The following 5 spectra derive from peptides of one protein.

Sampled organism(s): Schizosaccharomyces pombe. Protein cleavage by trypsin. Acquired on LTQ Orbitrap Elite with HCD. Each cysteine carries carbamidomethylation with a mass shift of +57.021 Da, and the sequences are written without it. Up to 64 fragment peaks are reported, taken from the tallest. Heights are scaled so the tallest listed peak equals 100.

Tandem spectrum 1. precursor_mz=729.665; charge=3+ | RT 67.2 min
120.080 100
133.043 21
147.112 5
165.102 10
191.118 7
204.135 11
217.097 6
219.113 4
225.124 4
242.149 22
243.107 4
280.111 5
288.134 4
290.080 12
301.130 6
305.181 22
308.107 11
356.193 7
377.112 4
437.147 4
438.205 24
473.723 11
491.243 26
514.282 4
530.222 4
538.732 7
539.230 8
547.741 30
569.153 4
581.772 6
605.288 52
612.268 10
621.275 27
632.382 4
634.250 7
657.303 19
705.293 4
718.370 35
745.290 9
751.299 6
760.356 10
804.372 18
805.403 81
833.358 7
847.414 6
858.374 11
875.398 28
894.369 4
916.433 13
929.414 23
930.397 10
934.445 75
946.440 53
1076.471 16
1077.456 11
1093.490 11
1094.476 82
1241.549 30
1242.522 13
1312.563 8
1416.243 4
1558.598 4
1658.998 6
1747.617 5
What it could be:
* IQNWDFAAFCESLNGETGK (confidence 99%)
Fragment assignments:
120.080 100 "imm F"
133.043 21 "imm C(cam)"
147.112 5 "y1"
165.102 10 "?"
191.118 7 "int. FA-CO"
204.135 11 "y2"
217.097 6 "?"
219.113 4 "int. FA"
225.124 4 "b2-NH3"
242.149 22 "b2"
243.107 4 "int. QN"
280.111 5 "int. FC-CO"
288.134 4 "?"
290.080 12 "int. CE"
301.130 6 "int. NW"
305.181 22 "y3"
308.107 11 "int. FC"
356.193 7 "b3"
377.112 4 "int. CES"
437.147 4 "int. FCE"
438.205 24 "?"
473.723 11 "?"
491.243 26 "y5"
514.282 4 "?"
530.222 4 "?"
538.732 7 "y10-H2O(2+)"
539.230 8 "y10-NH3(2+)"
547.741 30 "y10(2+)"
569.153 4 "?"
581.772 6 "?"
605.288 52 "y6"
612.268 10 "y11-H2O(2+)"
621.275 27 "y11(2+)"
632.382 4 "?"
634.250 7 "?"
657.303 19 "b5"
705.293 4 "?"
718.370 35 "y7"
745.290 9 "?"
751.299 6 "?"
760.356 10 "?"
804.372 18 "b6"
805.403 81 "y8"
833.358 7 "?"
847.414 6 "?"
858.374 11 "b7-NH3"
875.398 28 "b7"
894.369 4 "?"
916.433 13 "y9-H2O"
929.414 23 "b8-NH3"
930.397 10 "?"
934.445 75 "y9"
946.440 53 "b8"
1076.471 16 "b9-NH3"
1077.456 11 "y10-NH3"
1093.490 11 "?"
1094.476 82 "y10"
1241.549 30 "y11"
1242.522 13 "?"
1312.563 8 "?"
1416.243 4 "?"
1558.598 4 "?"
1658.998 6 "?"
1747.617 5 "?"

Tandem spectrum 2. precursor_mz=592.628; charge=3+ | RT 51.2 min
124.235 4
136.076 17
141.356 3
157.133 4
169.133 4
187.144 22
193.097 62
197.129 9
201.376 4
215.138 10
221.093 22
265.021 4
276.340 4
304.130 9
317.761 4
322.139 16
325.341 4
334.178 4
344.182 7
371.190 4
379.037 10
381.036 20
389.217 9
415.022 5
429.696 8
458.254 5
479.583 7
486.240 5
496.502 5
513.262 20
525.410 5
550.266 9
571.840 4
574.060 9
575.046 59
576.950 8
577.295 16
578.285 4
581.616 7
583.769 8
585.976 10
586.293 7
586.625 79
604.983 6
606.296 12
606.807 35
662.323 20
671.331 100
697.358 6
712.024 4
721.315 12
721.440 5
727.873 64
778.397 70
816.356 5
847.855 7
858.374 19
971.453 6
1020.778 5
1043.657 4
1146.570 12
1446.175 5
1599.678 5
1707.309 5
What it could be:
* GYTIEIQIHDGPYNR (confidence 99%)
Fragment assignments:
124.235 4 "?"
136.076 17 "imm Y"
141.356 3 "?"
157.133 4 "?"
169.133 4 "?"
187.144 22 "int. TI-CO"
193.097 62 "a2"
197.129 9 "int. TI-H2O"
201.376 4 "?"
215.138 10 "int. TI"
221.093 22 "b2"
265.021 4 "?"
276.340 4 "?"
304.130 9 "b3-H2O"
317.761 4 "?"
322.139 16 "b3"
325.341 4 "?"
334.178 4 "?"
344.182 7 "int. TIE"
371.190 4 "int. EIQ"
379.037 10 "?"
381.036 20 "?"
389.217 9 "?"
415.022 5 "?"
429.696 8 "y7(2+)"
458.254 5 "?"
479.583 7 "?"
486.240 5 "y8(2+)"
496.502 5 "?"
513.262 20 "?"
525.410 5 "?"
550.266 9 "y9(2+)"
571.840 4 "?"
574.060 9 "?"
575.046 59 "?"
576.950 8 "?"
577.295 16 "?"
578.285 4 "?"
581.616 7 "?"
583.769 8 "?"
585.976 10 "?"
586.293 7 "?"
586.625 79 "prec-H2O(3+)"
604.983 6 "?"
606.296 12 "y5"
606.807 35 "y10(2+)"
662.323 20 "y11-H2O(2+)"
671.331 100 "y11(2+)"
697.358 6 "?"
712.024 4 "?"
721.315 12 "y6"
721.440 5 "?"
727.873 64 "y12(2+)"
778.397 70 "y13(2+)"
816.356 5 "?"
847.855 7 "?"
858.374 19 "y7"
971.453 6 "y8"
1020.778 5 "?"
1043.657 4 "?"
1146.570 12 "?"
1446.175 5 "?"
1599.678 5 "?"
1707.309 5 "?"

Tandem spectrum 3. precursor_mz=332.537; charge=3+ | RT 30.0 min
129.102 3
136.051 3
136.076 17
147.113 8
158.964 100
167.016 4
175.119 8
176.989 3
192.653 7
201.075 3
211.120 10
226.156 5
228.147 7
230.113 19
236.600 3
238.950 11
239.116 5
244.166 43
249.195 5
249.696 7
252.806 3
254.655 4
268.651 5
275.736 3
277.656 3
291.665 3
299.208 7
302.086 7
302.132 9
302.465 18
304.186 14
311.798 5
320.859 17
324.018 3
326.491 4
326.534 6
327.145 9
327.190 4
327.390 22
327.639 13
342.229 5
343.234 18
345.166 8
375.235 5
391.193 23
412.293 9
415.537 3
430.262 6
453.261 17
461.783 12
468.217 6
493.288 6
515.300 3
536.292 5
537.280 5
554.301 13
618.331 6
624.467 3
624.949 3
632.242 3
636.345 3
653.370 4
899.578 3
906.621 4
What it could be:
* ARPQTVVPK (confidence 99%)
Fragment assignments:
129.102 3 "y1-H2O"
136.051 3 "?"
136.076 17 "?"
147.113 8 "y1"
158.964 100 "?"
167.016 4 "?"
175.119 8 "?"
176.989 3 "?"
192.653 7 "?"
201.075 3 "?"
211.120 10 "b2-NH3"
226.156 5 "y2-H2O"
228.147 7 "b2"
230.113 19 "?"
236.600 3 "?"
238.950 11 "?"
239.116 5 "?"
244.166 43 "y2"
249.195 5 "?"
249.696 7 "?"
252.806 3 "?"
254.655 4 "?"
268.651 5 "b5-H2O(2+)"
275.736 3 "?"
277.656 3 "b5(2+)"
291.665 3 "?"
299.208 7 "?"
302.086 7 "?"
302.132 9 "?"
302.465 18 "?"
304.186 14 "?"
311.798 5 "?"
320.859 17 "?"
324.018 3 "?"
326.491 4 "?"
326.534 6 "prec-H2O(3+)"
327.145 9 "?"
327.190 4 "b6(2+)"
327.390 22 "?"
327.639 13 "?"
342.229 5 "?"
343.234 18 "y3"
345.166 8 "?"
375.235 5 "?"
391.193 23 "?"
412.293 9 "?"
415.537 3 "?"
430.262 6 "?"
453.261 17 "b4"
461.783 12 "?"
468.217 6 "?"
493.288 6 "?"
515.300 3 "?"
536.292 5 "b5-H2O"
537.280 5 "b5-NH3"
554.301 13 "b5"
618.331 6 "?"
624.467 3 "?"
624.949 3 "?"
632.242 3 "?"
636.345 3 "b6-NH3"
653.370 4 "b6"
899.578 3 "?"
906.621 4 "?"

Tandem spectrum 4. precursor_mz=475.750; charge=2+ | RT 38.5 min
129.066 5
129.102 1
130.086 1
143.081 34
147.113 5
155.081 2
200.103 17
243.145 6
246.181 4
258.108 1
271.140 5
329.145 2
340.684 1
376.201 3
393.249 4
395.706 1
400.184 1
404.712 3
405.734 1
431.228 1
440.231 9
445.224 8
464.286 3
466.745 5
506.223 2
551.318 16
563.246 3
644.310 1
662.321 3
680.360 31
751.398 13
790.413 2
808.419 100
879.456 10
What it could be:
* AAGAESAFVK (confidence 99%)
Fragment assignments:
129.066 5 "int. AG"
129.102 1 "y1-H2O"
130.086 1 "y1-NH3"
143.081 34 "b2"
147.113 5 "y1"
155.081 2 "?"
200.103 17 "b3"
243.145 6 "a4"
246.181 4 "y2"
258.108 1 "int. GAE"
271.140 5 "b4"
329.145 2 "int. AGAE"
340.684 1 "y6(2+)"
376.201 3 "y7(2+)"
393.249 4 "y3"
395.706 1 "y8-H2O(2+)"
400.184 1 "b5"
404.712 3 "y8(2+)"
405.734 1 "?"
431.228 1 "y9-H2O(2+)"
440.231 9 "y9(2+)"
445.224 8 "?"
464.286 3 "y4"
466.745 5 "prec-H2O(2+)"
506.223 2 "?"
551.318 16 "y5"
563.246 3 "?"
644.310 1 "?"
662.321 3 "?"
680.360 31 "y6"
751.398 13 "y7"
790.413 2 "y8-H2O"
808.419 100 "y8"
879.456 10 "y9"

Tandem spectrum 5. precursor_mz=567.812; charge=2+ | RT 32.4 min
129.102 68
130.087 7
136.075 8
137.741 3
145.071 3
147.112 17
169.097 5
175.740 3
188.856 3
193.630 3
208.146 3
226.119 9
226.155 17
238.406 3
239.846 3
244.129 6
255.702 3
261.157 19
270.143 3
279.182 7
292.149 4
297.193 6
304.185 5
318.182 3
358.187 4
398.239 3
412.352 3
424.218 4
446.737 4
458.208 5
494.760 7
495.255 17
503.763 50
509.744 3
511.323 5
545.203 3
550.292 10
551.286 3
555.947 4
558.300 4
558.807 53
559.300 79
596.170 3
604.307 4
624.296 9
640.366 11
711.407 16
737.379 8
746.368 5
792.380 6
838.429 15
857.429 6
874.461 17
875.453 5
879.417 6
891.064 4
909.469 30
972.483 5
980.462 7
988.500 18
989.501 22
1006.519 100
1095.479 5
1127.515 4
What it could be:
* KPATLEAYNK (confidence 99%)
Fragment assignments:
129.102 68 "y1-H2O"
130.087 7 "y1-NH3"
136.075 8 "imm Y"
137.741 3 "?"
145.071 3 "?"
147.112 17 "y1"
169.097 5 "int. PA"
175.740 3 "?"
188.856 3 "?"
193.630 3 "?"
208.146 3 "b2-H2O"
226.119 9 "?"
226.155 17 "b2"
238.406 3 "?"
239.846 3 "?"
244.129 6 "y2-NH3"
255.702 3 "?"
261.157 19 "y2"
270.143 3 "int. PAT"
279.182 7 "b3-H2O"
292.149 4 "?"
297.193 6 "b3"
304.185 5 "?"
318.182 3 "?"
358.187 4 "?"
398.239 3 "b4"
412.352 3 "?"
424.218 4 "y3"
446.737 4 "?"
458.208 5 "?"
494.760 7 "b9(2+)"
495.255 17 "y4"
503.763 50 "y9(2+)"
509.744 3 "?"
511.323 5 "b5"
545.203 3 "?"
550.292 10 "?"
551.286 3 "?"
555.947 4 "?"
558.300 4 "?"
558.807 53 "prec-H2O(2+)"
559.300 79 "prec-NH3(2+)"
596.170 3 "?"
604.307 4 "?"
624.296 9 "y5"
640.366 11 "b6"
711.407 16 "b7"
737.379 8 "y6"
746.368 5 "?"
792.380 6 "?"
838.429 15 "y7"
857.429 6 "?"
874.461 17 "b8"
875.453 5 "?"
879.417 6 "?"
891.064 4 "?"
909.469 30 "y8"
972.483 5 "?"
980.462 7 "?"
988.500 18 "b9"
989.501 22 "y9-NH3"
1006.519 100 "y9"
1095.479 5 "?"
1127.515 4 "?"

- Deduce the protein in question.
  Probable pyruvate decarboxylase Pdc101 (pdc101, Q92345).

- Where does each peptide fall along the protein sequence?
  AAGAESAFVK (228-237), KPATLEAYNK (345-354), ARPQTVVPK (355-363), GYTIEIQIHDGPYNR (475-489), IQNWDFAAFCESLNGETGK (490-508).

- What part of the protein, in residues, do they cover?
  11% of the sequence (63 out of 569 residues).